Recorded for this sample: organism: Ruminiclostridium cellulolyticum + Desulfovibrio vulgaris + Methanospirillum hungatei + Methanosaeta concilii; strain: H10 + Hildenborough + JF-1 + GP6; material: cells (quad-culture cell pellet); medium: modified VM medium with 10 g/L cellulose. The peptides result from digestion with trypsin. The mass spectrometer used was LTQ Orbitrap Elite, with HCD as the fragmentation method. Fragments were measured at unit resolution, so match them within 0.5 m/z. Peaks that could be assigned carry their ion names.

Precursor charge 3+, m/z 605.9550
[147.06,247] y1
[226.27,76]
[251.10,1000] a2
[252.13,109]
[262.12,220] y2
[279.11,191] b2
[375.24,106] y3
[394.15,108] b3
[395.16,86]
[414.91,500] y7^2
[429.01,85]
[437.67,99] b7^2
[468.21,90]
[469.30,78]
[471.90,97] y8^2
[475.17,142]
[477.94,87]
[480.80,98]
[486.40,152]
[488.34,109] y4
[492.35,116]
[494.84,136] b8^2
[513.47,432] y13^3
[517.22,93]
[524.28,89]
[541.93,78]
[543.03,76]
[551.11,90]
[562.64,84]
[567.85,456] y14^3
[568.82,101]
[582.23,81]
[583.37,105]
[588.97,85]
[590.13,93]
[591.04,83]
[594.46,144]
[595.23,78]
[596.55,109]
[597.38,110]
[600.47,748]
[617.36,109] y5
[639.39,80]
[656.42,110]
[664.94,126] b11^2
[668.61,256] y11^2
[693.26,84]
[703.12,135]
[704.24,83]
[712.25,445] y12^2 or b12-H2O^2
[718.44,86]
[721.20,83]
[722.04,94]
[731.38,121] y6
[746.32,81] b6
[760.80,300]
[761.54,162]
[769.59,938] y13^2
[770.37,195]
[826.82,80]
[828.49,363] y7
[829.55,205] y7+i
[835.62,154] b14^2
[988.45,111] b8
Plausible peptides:
1. DYDSHKQNPNELLDK (99%)
Chemical formula: C77H118N22O29
Monoisotopic mass: 1814.8435 Da
Matched intensity: 58%
Taxon: Ruminiclostridium cellulolyticum
Measured neutral mass: 1814.843 Da